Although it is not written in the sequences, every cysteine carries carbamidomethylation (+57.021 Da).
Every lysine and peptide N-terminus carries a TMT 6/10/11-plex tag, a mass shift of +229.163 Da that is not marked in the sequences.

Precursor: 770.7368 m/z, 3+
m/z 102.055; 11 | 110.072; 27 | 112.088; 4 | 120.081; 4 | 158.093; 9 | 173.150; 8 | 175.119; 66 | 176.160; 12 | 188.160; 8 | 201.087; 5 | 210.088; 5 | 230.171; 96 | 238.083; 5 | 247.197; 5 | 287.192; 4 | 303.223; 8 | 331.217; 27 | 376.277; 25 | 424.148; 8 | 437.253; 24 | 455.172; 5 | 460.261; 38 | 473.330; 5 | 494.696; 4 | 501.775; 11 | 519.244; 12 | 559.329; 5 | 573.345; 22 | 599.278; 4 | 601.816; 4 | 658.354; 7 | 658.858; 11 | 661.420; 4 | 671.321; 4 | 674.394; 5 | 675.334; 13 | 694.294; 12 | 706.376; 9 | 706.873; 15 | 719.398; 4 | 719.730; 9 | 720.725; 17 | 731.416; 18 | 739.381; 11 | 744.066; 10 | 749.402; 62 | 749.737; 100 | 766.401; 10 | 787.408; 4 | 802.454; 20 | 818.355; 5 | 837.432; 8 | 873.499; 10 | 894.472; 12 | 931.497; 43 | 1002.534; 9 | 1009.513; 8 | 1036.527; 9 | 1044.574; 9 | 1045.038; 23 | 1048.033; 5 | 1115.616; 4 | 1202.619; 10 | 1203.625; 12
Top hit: TEITGAEIAEEM[Oxidation]EKER - high, 99%
Formula: C91[13C]8H166N22[15N]2O36S; Calculated monoisotopic mass: 2309.1826 Da; Backbone bonds with an ion: 11 of 15; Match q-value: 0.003; Protein's organism: Mus musculus; Measured neutral mass: 2309.189 Da
Explained peaks: y(1) +R = 175.119, y(3) +KE = 661.420, b(1) +T = 331.217, b(2) +E = 460.261, b(3) +I = 573.345, b(4) +T = 674.394, b(5) +G = 731.416, b(6) +A = 802.454, b(7) +E = 931.497, b(8) +I = 1044.574, b(9) +A = 1115.616, y(1)-NH3 = 158.093, y(5)-CH4SO = 873.499, y(8)-CH4SO = 1202.619, a(1) = 303.223, precursor-CH4SO+++ = 749.402, Imm-E = 102.055, Imm-R-NH3 = 112.088, tag ion = 230.171, precursor-CH4SO+++ isotope = 749.737, y(8)-CH4SO isotope = 1203.625

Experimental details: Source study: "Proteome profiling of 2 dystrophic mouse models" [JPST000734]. The sample derives from Mus musculus. The sample: strain: C57BL/6 background; material: tibialis anterior muscle; health: mixed: healthy and Duchenne muscular dystrophy models; multiplexed genotypes: wild type, mdx, mdx52 (3 mice each); fraction: IEF fraction 32. Digestion: trypsin. Tandem mass spectra were obtained on Q Exactive by means of HCD fragmentation.